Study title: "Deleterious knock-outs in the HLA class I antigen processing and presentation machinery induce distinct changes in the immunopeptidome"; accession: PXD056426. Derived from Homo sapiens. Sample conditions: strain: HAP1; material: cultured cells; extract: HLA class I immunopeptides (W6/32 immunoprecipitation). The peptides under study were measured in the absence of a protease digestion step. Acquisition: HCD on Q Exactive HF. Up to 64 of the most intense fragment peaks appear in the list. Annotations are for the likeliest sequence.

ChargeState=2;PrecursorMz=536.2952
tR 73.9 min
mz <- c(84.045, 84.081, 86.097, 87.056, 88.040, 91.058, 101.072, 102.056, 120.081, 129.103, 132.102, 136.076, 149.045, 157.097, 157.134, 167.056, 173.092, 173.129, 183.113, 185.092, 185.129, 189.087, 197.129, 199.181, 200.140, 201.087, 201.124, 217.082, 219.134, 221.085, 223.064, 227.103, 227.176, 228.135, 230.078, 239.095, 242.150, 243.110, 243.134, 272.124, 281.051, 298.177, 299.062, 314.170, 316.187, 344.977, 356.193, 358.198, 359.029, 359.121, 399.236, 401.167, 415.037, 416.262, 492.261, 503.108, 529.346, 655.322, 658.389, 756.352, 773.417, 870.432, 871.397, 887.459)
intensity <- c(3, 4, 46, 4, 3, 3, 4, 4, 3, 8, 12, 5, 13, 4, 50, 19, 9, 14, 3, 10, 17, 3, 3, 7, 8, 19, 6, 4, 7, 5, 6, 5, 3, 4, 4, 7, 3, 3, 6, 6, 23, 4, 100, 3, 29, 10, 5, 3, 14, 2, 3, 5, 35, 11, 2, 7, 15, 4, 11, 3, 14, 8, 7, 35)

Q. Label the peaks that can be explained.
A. 84.045 E-18 immonium, 86.097 L/I immonium, 87.056 N immonium, 88.040 D immonium, 101.072 Q immonium, 102.056 E immonium, 132.102 y1, 157.134 a2, 185.129 b2, 242.150 y2-18, 243.134 y2-17, 359.121 NDE internal, 399.236 y3-17, 416.262 y3, 492.261 y8-17^2, 529.346 y4, 658.389 y5, 773.417 y6, 870.432 y7-17, 887.459 y7

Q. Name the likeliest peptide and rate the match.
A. ALNDEIRQL, probability 0.99